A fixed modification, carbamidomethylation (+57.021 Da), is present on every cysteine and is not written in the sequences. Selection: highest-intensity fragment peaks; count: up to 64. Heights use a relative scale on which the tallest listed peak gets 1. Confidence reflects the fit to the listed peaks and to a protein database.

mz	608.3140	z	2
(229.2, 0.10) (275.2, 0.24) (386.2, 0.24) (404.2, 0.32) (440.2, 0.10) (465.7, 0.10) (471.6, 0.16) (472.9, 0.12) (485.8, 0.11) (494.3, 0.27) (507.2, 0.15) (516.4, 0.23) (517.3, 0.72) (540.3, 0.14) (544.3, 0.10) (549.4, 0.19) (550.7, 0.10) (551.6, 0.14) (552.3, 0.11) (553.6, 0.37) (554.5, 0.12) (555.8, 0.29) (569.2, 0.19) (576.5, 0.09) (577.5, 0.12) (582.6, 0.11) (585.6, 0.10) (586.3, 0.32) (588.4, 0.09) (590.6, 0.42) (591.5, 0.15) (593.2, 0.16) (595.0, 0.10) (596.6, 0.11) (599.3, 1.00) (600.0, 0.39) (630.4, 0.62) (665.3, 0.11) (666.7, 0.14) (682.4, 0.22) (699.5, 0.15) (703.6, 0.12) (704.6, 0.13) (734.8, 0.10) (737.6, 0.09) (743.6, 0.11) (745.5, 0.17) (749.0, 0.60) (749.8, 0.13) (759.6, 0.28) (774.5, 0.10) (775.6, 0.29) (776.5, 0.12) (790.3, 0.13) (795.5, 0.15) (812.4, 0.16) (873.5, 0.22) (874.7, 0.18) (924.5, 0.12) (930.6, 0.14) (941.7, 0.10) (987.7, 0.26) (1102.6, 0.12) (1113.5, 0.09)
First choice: unassigned

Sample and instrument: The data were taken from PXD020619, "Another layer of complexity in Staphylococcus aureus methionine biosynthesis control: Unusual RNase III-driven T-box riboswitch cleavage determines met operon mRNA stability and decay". This sample is of Staphylococcus aureus subsp. aureus str. Newman origin. The peptides result from digestion with trypsin. Fragmentation | CID. Low-resolution MS/MS; allow 0.5 m/z on fragment masses.